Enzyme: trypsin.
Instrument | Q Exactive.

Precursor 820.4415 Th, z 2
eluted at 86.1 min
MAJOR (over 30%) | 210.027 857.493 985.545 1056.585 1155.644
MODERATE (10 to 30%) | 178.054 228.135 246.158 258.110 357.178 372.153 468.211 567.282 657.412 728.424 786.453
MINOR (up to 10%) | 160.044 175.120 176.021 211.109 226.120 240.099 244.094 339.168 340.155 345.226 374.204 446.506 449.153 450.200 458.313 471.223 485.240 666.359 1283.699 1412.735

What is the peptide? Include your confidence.
- LNEQVAQAEAQLVAR (confident)

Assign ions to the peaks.
1056.59: y10
857.49: y8
985.55: y9
1155.64: y11
228.14: b2
357.18: b3
786.45: y7
246.16: y2
372.15: NEQ internal
657.41: y6
567.28: b5-NH3
468.21: b4-NH3
258.11: EQ internal
1283.70: y12
175.12: y1
485.24: b4
339.17: b3-H2O
345.23: y3
244.09: NE internal
240.10: EQ-H2O internal
1412.74: y13
458.31: y4
211.11: b2-NH3
471.22: NEQV internal
340.16: b3-NH3

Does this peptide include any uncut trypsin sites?
The peptide contains none.